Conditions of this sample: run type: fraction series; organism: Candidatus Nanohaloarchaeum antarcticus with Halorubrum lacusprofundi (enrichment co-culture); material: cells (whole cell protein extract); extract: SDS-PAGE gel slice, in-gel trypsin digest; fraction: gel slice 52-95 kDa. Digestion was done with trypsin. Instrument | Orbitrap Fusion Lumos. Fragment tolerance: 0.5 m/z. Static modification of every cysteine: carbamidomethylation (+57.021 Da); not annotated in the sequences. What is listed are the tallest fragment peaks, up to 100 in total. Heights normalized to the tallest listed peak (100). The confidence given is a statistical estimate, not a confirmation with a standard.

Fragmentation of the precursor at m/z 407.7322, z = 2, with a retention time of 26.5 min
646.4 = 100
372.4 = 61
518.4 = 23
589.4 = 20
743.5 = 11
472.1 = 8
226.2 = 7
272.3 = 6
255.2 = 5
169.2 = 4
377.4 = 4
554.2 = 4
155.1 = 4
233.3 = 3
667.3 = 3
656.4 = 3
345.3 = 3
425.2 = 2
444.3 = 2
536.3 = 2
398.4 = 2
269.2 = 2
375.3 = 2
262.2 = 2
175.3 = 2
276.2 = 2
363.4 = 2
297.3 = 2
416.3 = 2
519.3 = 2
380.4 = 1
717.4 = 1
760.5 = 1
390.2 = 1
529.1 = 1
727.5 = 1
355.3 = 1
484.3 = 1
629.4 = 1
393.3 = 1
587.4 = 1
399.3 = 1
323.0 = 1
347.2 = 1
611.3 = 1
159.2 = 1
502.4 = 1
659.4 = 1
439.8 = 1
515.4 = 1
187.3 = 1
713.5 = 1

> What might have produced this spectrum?
APGAFVPR
Confidence: high, 99%

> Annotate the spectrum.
{"169.2": "b2", "226.2": "b3", "255.2": "y2-17", "272.3": "y2", "372.4": "y7(2+)", "444.3": "b5", "518.4": "y4", "519.3": "y4 M+1", "589.4": "y5", "646.4": "y6", "743.5": "y7"}

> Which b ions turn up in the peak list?
b2, b3 and b5.

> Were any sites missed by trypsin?
None.